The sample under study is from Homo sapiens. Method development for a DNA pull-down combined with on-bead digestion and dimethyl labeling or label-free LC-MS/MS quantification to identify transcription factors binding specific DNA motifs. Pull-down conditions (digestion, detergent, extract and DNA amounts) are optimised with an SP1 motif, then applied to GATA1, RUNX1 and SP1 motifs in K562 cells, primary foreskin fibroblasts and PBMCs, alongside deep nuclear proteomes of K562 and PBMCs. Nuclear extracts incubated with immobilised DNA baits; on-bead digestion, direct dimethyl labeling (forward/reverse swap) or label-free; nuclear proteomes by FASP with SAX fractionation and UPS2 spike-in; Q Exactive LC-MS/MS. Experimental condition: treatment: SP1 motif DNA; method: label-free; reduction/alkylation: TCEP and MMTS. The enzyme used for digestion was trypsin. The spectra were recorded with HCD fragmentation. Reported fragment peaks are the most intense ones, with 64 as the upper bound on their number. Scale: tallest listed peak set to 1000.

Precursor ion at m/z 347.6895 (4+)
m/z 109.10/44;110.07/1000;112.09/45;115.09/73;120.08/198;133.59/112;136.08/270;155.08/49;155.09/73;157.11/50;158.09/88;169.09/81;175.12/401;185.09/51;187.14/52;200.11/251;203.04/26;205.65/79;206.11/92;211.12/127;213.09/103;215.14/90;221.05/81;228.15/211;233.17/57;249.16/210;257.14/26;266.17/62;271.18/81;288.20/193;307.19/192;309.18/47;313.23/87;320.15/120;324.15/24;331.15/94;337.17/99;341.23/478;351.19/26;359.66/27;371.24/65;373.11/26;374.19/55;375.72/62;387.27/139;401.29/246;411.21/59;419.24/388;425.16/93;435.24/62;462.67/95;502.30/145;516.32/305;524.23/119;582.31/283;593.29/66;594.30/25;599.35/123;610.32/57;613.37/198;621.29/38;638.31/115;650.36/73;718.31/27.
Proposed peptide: [Carbamyl]-RHPGFHPDLLR
P(correct): 99%
Other candidates: none close
Calculated monoisotopic mass: 1386.7269 Da | Matched intensity: 49% | From protein: Krueppel-like factor 16 (KLF16, Q9BXK1) | Precursor neutral mass: 1386.729 Da | Stretches of unproven order: P3-F5
Explained peaks:
m/z 109.10/44 = unknown;110.07/1000 = imm. H;112.09/45 = imm. R-NH3;115.09/73 = unknown;120.08/198 = imm. F;133.59/112 = unknown;136.08/270 = unknown;155.08/49 = internal-PG;155.09/73 = unknown;157.11/50 = y1-H2O+;158.09/88 = y1-NH3+;169.09/81 = b2++;175.12/401 = y1+;185.09/51 = internal-PD-CO;187.14/52 = unknown;200.11/251 = b1+;203.04/26 = unknown;205.65/79 = unknown;206.11/92 = unknown;211.12/127 = unknown;213.09/103 = internal-PD;215.14/90 = unknown;221.05/81 = unknown;228.15/211 = unknown;233.17/57 = unknown;249.16/210 = unknown;257.14/26 = unknown;266.17/62 = unknown;271.18/81 = y2-NH3+;288.20/193 = y2+;307.19/192 = y5++;309.18/47 = a2+;313.23/87 = unknown;320.15/120 = b2-NH3+;324.15/24 = unknown;331.15/94 = unknown;337.17/99 = b2+;341.23/478 = unknown;351.19/26 = y9+++;359.66/27 = unknown;371.24/65 = unknown;373.11/26 = unknown;374.19/55 = unknown;375.72/62 = y6++;387.27/139 = unknown;401.29/246 = y3+;411.21/59 = unknown;419.24/388 = unknown;425.16/93 = unknown;435.24/62 = unknown;462.67/95 = unknown;502.30/145 = unknown;516.32/305 = y4+;524.23/119 = unknown;582.31/283 = unknown;593.29/66 = unknown;594.30/25 = unknown;599.35/123 = unknown;610.32/57 = a5+;613.37/198 = y5+;621.29/38 = b5-NH3+;638.31/115 = b5+;650.36/73 = unknown;718.31/27 = unknown.